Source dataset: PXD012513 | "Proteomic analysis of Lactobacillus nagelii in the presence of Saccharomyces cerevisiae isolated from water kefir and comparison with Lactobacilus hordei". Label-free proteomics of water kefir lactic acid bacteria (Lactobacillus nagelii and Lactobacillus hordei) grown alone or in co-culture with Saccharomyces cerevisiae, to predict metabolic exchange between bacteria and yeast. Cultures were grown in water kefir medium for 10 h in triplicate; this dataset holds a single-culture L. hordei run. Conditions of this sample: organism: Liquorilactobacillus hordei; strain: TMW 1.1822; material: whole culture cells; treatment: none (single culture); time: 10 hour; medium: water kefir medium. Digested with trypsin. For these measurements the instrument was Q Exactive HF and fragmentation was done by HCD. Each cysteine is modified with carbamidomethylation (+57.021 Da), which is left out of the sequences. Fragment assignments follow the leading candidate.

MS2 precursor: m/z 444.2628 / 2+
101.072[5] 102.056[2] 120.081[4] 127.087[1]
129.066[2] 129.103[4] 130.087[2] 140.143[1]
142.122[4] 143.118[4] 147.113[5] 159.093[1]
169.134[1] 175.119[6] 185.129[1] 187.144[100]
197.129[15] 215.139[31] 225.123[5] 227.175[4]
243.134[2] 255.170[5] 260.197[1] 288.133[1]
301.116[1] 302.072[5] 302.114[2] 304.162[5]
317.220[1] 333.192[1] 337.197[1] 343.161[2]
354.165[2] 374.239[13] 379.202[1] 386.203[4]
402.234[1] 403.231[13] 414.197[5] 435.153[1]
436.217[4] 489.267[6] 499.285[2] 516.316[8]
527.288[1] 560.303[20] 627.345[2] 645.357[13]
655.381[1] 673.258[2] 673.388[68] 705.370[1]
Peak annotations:
ion	m/z
y1 +K	147.113
y2 +I	260.197
y3 +G	317.220
y4 +G	374.239
y5 +D	489.267
y6 +A	560.303
y7 +I	673.388
y7++	337.197
b2 +TI	215.139
y1-H2O	129.103
y1-NH3	130.087
y7-H2O	655.381
b2-H2O	197.129
a2	187.144
int(IA)	185.129
int(II)	227.175
int(ADGG)	301.116
int(DGGI)	343.161
Ranked matches:
  TIIADGGIK 99%
PTMs: none | Formula: C39H70N10O13 | Share of listed intensity explained: 70% | Backbone bonds with an ion: 7 of 8 | Order not fixed by the main ion series: T1-I2